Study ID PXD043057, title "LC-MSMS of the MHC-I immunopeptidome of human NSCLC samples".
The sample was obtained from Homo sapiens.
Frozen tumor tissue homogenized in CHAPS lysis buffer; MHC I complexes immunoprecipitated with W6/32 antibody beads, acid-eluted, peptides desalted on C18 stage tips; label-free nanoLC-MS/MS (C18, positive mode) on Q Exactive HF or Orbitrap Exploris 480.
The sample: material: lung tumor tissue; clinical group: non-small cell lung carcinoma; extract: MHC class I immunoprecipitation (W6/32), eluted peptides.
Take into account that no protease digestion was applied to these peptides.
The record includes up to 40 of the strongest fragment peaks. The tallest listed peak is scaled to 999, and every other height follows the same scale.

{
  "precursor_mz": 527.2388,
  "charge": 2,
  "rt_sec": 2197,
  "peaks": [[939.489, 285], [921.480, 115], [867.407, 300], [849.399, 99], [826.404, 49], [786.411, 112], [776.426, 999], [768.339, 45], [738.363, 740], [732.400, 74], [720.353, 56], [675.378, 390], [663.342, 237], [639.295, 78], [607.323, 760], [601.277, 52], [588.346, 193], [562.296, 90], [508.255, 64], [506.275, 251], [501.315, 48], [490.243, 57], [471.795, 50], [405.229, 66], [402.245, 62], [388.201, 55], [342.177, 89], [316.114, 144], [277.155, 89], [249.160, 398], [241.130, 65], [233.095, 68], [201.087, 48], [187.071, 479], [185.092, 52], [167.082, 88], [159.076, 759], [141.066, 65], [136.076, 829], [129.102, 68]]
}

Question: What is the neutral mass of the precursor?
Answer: Neutral mass = 2 × (m/z − 1.00728) = 1052.463 Da.

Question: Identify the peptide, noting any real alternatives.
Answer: DAEMTTRMV
Conf.: very strong, 99%
Other candidates: n/a

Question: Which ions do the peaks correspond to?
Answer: 607.323 y5, 159.076 a2, 738.363 y6, 187.071 b2, 867.407 y7, 506.275 y4, 316.114 b3, 849.399 y7-H2O, 233.095 int MT, 405.229 y3, 490.243 int MTTR, 720.353 y6-H2O, 388.201 y3-NH3, 201.087 int AE
Further peaks fit a co-eluting peptide: IYTSSVNRL [z=2] - 277.155 b2, 402.245 y3, 501.315 y4, 588.346 y5, 675.378 y6, 776.426 y7, 921.480 b8, 939.489 y8